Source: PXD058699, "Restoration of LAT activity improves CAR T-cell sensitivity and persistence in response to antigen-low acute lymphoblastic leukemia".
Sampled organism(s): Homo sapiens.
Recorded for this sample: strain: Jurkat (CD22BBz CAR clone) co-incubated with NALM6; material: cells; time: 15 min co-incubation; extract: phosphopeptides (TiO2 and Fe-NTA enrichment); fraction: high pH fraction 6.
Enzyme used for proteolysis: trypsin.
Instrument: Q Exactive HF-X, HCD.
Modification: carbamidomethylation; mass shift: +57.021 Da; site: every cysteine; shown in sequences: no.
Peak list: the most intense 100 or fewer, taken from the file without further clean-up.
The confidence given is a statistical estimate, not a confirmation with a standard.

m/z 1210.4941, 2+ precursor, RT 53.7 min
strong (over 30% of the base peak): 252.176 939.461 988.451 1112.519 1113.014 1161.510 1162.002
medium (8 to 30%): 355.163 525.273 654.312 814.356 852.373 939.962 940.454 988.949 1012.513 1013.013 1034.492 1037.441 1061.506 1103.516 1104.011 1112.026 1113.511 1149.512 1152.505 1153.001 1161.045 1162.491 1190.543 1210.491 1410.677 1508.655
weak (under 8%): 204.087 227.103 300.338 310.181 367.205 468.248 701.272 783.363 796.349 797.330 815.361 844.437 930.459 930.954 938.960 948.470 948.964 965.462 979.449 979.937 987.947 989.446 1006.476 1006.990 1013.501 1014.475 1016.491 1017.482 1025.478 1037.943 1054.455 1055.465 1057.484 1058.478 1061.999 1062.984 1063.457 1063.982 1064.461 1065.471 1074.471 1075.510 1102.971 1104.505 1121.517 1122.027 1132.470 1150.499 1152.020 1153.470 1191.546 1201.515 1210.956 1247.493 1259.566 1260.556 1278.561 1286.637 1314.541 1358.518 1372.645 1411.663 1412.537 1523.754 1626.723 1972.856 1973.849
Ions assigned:
252.176: y2
367.205: y3
525.273: y5
654.312: y6
783.363: y7
1063.457: y9
1037.441: y17^2+
701.272: b7
814.356: b8
1075.510: b10
1190.543: b11
852.373: y8-H3PO4
965.462: y9-H3PO4
1132.470: y10-H3PO4
1247.493: y11-H3PO4
1508.655: y13-H3PO4
988.451: y17-H3PO4^2+
1074.471: y19-H3PO4^2+
796.349: b8-H2O
797.330: b8-NH3
1058.478: b10-NH3
1259.566: b12-H3PO4
1372.645: b13-H3PO4
1161.510: precursor-H3PO4^2+
1210.491: precursor^2+
355.163: int(PEQ)
468.248: int(PEQI)
815.361: b8 iso1
988.949: y17-H3PO4^2+ iso1
989.446: y17-H3PO4^2+ iso2
1037.943: y17^2+ iso1
1064.461: y9 iso1
1065.471: y9 iso2
1162.002: precursor-H3PO4^2+ iso1
1191.546: b11 iso1
Hits: {"SSGDPEQIK(+4.03)EDS(+79.97)LS(+79.97)EESADAR(+6.02)": "confident, 99%"}
Monoisotopic mass: 2418.9710 Da | Precursor error: +1.1 ppm | Intensity explained: 38% | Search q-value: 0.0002 | Protein: Serine/threonine-protein kinase RIO2 (RIOK2, Q9BVS4) | Position in protein: 369-389 | Measured neutral mass: 2418.974 Da | Stretches of unproven order: S1-D4, P5-Q7, K9-E10, L13-S14, S17-A18, A20-R21